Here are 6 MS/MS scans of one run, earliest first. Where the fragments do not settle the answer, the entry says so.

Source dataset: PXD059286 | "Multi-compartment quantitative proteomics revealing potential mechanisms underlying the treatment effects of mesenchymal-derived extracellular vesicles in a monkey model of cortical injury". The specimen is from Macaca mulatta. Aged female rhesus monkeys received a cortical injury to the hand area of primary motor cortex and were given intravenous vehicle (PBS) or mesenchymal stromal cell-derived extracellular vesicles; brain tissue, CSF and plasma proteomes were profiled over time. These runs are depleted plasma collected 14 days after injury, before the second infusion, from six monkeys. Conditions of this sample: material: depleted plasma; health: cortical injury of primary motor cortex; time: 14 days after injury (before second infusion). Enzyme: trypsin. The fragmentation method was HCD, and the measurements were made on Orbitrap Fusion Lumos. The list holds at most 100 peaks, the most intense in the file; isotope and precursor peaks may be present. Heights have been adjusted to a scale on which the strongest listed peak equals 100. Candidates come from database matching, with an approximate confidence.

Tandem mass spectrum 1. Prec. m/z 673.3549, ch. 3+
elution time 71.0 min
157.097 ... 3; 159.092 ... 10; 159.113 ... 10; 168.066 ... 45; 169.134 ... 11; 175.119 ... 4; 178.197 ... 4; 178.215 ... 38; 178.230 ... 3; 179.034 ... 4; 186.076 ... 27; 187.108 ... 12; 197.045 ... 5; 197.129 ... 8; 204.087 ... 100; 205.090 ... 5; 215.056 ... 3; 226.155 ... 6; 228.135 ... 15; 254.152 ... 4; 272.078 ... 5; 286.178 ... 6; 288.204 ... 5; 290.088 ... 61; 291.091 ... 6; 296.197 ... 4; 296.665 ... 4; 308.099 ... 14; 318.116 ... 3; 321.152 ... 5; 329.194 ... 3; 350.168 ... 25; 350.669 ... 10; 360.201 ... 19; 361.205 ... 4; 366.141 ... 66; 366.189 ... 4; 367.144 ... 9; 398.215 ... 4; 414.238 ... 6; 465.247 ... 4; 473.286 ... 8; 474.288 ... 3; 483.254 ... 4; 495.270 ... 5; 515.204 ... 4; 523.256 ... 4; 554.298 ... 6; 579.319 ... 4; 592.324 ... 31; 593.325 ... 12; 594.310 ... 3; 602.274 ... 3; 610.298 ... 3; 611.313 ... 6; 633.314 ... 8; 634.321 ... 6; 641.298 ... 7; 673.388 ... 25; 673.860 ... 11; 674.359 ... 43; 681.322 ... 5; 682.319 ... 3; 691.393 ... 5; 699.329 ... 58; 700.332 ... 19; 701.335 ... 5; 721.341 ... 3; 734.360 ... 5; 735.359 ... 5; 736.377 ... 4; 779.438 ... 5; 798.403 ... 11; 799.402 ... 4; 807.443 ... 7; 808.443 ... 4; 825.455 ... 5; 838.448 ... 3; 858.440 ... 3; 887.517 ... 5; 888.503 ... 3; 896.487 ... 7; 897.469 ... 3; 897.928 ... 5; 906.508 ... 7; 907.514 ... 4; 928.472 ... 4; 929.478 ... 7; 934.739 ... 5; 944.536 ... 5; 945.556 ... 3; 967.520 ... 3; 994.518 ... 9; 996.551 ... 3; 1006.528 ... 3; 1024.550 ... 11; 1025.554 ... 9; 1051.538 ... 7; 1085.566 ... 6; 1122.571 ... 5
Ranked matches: {"SVVQPSVGAAAGPVVPPC(+57.02)P(+15.99)GR": "40%", "SVVQPSVGAAAGPVVPP(+15.99)C(+57.02)PGR": "35%", "none of these": "25%"}
Localization is not certain.
Identified fragments (best match): 159.113 a2, 175.119 y1, 187.108 b2, 228.135 int(VGA), 254.152 int(GPV), 286.178 b3, 296.197 int(PVV), 350.168 y6^2+, 350.669 y6^2+ isotope, 414.238 b4, 602.274 y5, 699.329 y6, 700.332 y6 isotope, 701.335 y6 2nd isotope, 798.403 y7, 799.402 y7 isotope, 807.443 b9-18, 808.443 b9-18 isotope, 825.455 b9, 858.440 y18-17^2+, 896.487 b10, 897.469 y8, 967.520 b11, 994.518 y9, 996.551 a12, 1006.528 b12-18, 1024.550 b12, 1025.554 b12 isotope, 1051.538 y10, 1122.571 y11

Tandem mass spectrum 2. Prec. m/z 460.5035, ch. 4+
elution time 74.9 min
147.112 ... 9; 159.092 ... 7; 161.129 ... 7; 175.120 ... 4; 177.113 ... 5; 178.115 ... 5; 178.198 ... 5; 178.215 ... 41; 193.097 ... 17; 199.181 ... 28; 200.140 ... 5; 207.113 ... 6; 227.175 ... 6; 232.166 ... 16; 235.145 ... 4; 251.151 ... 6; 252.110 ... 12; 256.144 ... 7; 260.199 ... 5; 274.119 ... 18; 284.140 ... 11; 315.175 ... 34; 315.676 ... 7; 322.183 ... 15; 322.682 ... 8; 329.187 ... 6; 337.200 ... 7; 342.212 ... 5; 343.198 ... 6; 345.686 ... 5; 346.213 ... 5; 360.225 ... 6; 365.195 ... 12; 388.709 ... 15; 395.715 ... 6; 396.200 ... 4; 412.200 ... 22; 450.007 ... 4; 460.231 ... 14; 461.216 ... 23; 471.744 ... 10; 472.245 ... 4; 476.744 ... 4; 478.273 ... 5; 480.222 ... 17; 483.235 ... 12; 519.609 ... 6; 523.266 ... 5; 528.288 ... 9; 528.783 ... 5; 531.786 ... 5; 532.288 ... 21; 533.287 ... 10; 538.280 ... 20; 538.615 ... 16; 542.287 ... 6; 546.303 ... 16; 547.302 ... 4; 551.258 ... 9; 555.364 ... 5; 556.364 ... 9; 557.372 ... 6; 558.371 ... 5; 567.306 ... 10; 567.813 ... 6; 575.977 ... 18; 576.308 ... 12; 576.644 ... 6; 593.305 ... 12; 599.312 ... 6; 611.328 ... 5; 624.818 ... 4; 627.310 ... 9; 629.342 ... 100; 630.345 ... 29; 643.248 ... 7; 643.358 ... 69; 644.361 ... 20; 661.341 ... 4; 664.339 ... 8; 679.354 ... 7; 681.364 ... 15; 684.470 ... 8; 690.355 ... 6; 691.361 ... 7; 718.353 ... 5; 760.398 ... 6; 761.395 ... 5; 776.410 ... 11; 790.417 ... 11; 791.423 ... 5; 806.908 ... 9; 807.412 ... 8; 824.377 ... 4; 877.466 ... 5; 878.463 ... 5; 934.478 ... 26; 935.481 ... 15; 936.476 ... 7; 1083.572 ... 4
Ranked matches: unassigned

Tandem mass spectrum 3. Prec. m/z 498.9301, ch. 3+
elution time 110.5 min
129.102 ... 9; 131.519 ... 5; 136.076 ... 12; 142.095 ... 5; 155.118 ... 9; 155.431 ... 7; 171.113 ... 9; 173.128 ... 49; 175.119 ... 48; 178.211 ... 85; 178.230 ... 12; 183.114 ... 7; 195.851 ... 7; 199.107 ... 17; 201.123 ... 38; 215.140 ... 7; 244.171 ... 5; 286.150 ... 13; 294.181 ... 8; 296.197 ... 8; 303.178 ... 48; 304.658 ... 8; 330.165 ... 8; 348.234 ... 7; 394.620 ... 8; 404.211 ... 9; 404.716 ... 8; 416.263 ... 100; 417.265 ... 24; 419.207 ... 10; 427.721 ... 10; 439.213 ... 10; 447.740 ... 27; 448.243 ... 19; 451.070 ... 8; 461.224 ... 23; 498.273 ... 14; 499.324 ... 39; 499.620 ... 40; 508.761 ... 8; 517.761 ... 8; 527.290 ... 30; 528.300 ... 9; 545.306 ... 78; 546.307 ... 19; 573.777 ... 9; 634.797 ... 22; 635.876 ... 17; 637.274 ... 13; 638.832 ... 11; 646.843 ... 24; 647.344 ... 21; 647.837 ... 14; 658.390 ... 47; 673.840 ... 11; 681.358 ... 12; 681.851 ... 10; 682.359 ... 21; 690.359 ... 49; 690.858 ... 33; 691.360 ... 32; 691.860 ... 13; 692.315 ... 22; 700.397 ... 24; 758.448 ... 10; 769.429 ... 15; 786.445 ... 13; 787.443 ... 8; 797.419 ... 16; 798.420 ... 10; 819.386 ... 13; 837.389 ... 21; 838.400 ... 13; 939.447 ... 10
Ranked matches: {"LSLEIEQLELQR + an aluminium ion in place of three protons (+23.958 Da) (site open)": "90%"}
Identified fragments: 173.128 a2, 175.119 y1, 183.114 b2-18, 201.123 b2, 286.150 y2-17, 296.197 b3-18, 303.178 y2, 330.165 int(SLE), 416.263 y3, 417.265 y3 isotope, 461.224 y7-18^2+, 517.761 y8-18^2+, 527.290 y4-18, 545.306 y4, 546.307 y4 isotope, 638.832 y10-18^2+, 647.837 y10^2+, 658.390 y5, 769.429 y6-17, 786.445 y6, 787.443 y6 isotope, 819.386 b7-18, 837.389 b7, 939.447 y7

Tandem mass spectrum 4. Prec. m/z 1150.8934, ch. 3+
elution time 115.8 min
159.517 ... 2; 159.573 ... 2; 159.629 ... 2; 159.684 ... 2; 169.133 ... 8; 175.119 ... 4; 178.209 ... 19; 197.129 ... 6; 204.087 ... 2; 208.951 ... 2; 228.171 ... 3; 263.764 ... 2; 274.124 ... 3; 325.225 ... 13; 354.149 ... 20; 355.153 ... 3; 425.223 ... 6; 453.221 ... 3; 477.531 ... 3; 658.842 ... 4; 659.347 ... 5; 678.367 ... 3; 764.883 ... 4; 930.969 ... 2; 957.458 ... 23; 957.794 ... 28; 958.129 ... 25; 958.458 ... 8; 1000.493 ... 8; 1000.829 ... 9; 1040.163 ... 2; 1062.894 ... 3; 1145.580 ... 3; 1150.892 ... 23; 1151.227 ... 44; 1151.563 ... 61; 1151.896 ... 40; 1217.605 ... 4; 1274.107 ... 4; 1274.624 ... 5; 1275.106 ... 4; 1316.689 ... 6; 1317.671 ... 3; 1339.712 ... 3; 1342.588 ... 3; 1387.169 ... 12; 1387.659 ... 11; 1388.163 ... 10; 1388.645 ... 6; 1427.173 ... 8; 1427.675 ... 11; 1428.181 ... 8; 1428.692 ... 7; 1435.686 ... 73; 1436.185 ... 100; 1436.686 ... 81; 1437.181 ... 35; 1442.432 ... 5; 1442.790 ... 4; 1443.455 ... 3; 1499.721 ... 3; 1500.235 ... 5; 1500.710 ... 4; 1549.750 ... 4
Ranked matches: {"C(+39.99)LPVKPPENGKIMSGAMEPDREYYFGQVVR": "40%", "none of these": "60%"}
Identified fragments: 169.133 int(PV-28), 175.119 y1, 197.129 int(PV), 228.171 int(VK), 325.225 int(PVK), 354.149 b3, 355.153 b3 isotope, 425.223 a4, 453.221 b4, 658.842 y10^2+, 659.347 y10^2+ isotope, 678.367 b6, 764.883 y12^2+, 1000.493 b9-18, 1150.892 parent^3+, 1151.227 parent^3+ isotope, 1151.563 parent^3+ 2nd isotope, 1151.896 parent^3+ 3rd isotope, 1274.107 y22^2+, 1387.169 y24^2+, 1387.659 y24^2+ isotope, 1388.163 y24^2+ 2nd isotope, 1427.173 y25-17^2+, 1427.675 y25-17^2+ isotope, 1428.181 y25-17^2+ 2nd isotope, 1428.692 y25-17^2+ 3rd isotope, 1435.686 y25^2+, 1436.185 y25^2+ isotope, 1436.686 y25^2+ 2nd isotope, 1437.181 y25^2+ 3rd isotope, 1499.721 y26^2+, 1500.235 y26^2+ isotope

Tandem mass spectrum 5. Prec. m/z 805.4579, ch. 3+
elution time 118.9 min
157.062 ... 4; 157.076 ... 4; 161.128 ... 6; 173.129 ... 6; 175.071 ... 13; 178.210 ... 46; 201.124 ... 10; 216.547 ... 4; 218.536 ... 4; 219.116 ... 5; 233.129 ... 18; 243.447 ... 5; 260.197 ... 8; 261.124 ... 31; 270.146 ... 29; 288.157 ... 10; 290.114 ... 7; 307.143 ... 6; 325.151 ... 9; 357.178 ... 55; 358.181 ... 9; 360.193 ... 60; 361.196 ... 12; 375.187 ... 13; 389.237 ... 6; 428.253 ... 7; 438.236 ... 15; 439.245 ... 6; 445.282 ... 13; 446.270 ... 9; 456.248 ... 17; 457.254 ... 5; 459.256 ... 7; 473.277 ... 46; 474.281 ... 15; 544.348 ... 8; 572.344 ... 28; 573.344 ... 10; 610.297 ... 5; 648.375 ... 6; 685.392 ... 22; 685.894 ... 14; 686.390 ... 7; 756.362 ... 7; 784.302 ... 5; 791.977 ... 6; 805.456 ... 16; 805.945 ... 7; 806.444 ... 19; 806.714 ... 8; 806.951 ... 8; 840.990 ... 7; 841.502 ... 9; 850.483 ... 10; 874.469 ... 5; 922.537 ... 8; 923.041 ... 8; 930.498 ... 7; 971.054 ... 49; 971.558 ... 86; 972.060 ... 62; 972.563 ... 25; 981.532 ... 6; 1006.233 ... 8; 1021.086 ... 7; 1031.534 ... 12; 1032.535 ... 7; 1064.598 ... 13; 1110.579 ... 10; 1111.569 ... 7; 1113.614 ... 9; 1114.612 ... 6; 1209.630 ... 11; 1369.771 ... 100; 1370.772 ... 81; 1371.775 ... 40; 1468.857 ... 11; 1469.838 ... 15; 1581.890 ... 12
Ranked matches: unassigned

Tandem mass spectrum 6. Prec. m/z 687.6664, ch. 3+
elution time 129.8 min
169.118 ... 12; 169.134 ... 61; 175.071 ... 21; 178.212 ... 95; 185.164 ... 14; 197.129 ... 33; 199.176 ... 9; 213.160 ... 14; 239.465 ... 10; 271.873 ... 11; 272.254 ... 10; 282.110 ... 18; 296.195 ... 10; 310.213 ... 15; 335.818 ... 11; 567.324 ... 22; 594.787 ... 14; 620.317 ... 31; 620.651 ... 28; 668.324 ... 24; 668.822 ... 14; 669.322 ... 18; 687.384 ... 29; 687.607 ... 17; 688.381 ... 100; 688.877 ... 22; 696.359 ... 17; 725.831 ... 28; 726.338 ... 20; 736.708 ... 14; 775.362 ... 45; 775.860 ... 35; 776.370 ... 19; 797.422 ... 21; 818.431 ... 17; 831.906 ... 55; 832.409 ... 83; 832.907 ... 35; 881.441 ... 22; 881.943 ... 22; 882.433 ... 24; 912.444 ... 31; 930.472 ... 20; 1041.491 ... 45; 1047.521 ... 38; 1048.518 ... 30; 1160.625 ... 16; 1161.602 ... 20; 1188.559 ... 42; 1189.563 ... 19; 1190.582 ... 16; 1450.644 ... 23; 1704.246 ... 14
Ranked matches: {"DSPVLVDFFEDTESYR(+14.02)K": "85%", "none of these": "15%"}
Identified fragments: 169.134 int(PV-28), 175.071 a2, 185.164 int(VL-28), 197.129 int(PV), 213.160 int(VL), 282.110 b3-18, 310.213 int(PVL), 567.324 y4, 594.787 y9^2+, 620.317 y15^3+, 620.651 y15^3+ isotope, 668.324 y10^2+, 668.822 y10^2+ isotope, 669.322 y10^2+ 2nd isotope, 696.359 y5, 725.831 y11^2+, 726.338 y11^2+ isotope, 775.362 y12^2+, 775.860 y12^2+ isotope, 797.422 y6, 831.906 y13^2+, 832.409 y13^2+ isotope, 832.907 y13^2+ 2nd isotope, 881.441 y14^2+, 881.943 y14^2+ isotope, 912.444 y7, 1041.491 y8, 1188.559 y9, 1189.563 y9 isotope, 1450.644 y11